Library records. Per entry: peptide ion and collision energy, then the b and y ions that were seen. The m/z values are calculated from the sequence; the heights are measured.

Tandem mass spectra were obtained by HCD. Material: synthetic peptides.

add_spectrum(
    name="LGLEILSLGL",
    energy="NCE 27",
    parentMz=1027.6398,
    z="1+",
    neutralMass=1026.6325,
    m_z=[171.11,284.20,302.21,413.24,502.32,526.32,615.41,639.41,726.44,839.52,896.55],
    abundance=[67,168,67,662,123,999,90,517,786,348,606],
    annotation=["b2","b3","y3","b4","y5","b5","y6","b6","b7","b8","b9"]
)

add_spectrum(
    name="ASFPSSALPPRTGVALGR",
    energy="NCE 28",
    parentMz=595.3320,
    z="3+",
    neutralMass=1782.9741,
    m_z=[159.08,175.12,512.31,568.85,604.37,647.88,691.40,739.93,813.46,856.98],
    abundance=[20,10,250,80,80,170,310,999,70,20],
    annotation=["b2","y1","y10^2","y11^2","y12^2","y13^2","y14^2","y15^2","y16^2","y17^2"]
)

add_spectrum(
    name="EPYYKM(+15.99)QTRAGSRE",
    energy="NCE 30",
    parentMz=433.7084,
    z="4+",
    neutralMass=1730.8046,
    m_z=[148.06,304.16,388.70,393.87,448.22,452.73,502.58,526.25,534.93,590.30,671.83,753.36],
    abundance=[180,72,253,518,999,337,674,710,48,505,217,48],
    annotation=["y1","y2","y7^2","y10^3","y4","y8^2","y12^3","y9^2","y13^3","y10^2","y11^2","y12^2"]
)

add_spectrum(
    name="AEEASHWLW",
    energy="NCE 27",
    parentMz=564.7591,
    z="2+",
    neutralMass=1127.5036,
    m_z=[201.09,205.10,318.18,330.13,401.17,406.17,464.72,504.26,625.26,641.32,728.35,799.39,811.34,924.42,928.43,1057.47],
    abundance=[679,999,80,110,40,30,20,30,100,60,130,220,430,969,569,30],
    annotation=["b2","y1","y2","b3","b4","b7^2","y7^2","y3","b6","y4","y5","y6","b7","b8","y7","y8"]
)

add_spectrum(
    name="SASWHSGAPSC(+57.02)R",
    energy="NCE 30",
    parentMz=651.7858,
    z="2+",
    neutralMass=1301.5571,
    m_z=[159.08,175.12,246.11,324.15,335.15,422.18,436.20,519.23,529.24,569.25,572.75,590.27,608.27,647.29,656.28,713.30,734.33,784.34,871.38,1057.46,1144.50],
    abundance=[50,50,50,50,10,20,579,330,180,190,270,80,50,450,110,40,999,130,569,40,30],
    annotation=["b2","y1","b3","y6^2","y2","y3","y8^2","y4","y9^2","b5","y10^2","y5","y11^2","y6","b6","b7","y7","b8","y8","y9","y10"]
)

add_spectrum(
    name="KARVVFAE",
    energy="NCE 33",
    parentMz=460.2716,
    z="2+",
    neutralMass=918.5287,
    m_z=[148.06,219.10,228.16,277.69,351.23,356.24,366.17,386.75,455.31,554.38,701.45,720.40,772.48,791.44],
    abundance=[999,539,20,150,250,100,50,260,100,559,719,80,450,310],
    annotation=["y1","y2","b4^2","b5^2","b6^2","b3","y3","b7^2","b4","b5","b6","y6","b7","y7"]
)

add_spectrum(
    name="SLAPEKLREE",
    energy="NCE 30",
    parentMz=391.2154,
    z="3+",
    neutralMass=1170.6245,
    m_z=[201.12,272.16,337.70,402.22,433.20,450.74,486.26,542.80,546.29,674.38,803.43,900.48],
    abundance=[180,10,30,30,70,999,629,30,170,280,320,90],
    annotation=["b2","b3","y5^2","y6^2","y3","y7^2","y8^2","y9^2","y4","y5","y6","y7"]
)

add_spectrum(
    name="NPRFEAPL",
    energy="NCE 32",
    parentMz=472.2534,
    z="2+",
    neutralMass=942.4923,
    m_z=[212.10,229.15,300.19,322.66,358.18,368.20,515.27,644.32,715.35,732.40,829.46],
    abundance=[30,999,30,40,20,50,30,679,879,10,20],
    annotation=["b2","y2","y3","b5^2","b6^2","b3","b4","b5","b6","y6","y7"]
)